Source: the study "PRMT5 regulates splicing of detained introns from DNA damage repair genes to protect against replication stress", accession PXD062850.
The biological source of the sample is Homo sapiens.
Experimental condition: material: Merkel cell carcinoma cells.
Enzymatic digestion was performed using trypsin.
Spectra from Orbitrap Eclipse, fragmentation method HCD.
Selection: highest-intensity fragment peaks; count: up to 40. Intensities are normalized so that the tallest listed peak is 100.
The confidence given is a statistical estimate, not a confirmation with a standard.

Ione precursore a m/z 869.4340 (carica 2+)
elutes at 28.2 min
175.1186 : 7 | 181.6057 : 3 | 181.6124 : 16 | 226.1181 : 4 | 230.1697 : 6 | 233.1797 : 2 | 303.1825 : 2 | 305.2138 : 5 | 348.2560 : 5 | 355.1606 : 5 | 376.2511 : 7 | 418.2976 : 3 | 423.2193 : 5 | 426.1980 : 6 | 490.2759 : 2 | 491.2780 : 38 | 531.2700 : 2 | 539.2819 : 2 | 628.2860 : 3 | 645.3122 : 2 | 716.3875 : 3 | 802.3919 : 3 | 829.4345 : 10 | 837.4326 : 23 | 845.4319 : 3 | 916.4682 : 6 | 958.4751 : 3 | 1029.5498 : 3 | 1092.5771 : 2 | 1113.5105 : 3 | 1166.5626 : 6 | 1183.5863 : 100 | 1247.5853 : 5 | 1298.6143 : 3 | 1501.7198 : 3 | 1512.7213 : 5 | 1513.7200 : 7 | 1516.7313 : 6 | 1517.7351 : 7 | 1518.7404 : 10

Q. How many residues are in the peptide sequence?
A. 12 residues long.

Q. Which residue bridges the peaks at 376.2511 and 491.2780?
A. The step is 115.0269; aspartate (D) has residue mass 115.0269 and matches it.

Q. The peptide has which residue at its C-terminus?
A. Residue: arginine (R).

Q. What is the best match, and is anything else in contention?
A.
* (tmtpro)-ADPQEAINC(cam)LM(ox)R: 0.99

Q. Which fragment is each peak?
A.
ion	m/z
y10-CH4SO	1183.59
b2	491.28
prec-CH4SO++	837.43
y7-CH4SO	829.43
b1	376.25
y1	175.12
b6	916.47
internal PQEA	426.20
internal PQE	355.16
cleaved tag	305.21
a1	348.26
y10	1247.59
b5	845.43
b7	1029.55
y11-CH4SO	1298.61
b4	716.39
y8-CH4SO	958.48
y5-CH4SO	645.31
internal PQEAI	539.28
y4-CH4SO	531.27

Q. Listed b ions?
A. b1, b2, b4, b5, b6 and b7.

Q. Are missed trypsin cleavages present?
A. Zero missed sites.

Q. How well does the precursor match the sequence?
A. That is an error of +1.4 ppm, since the calculated m/z is 869.4328.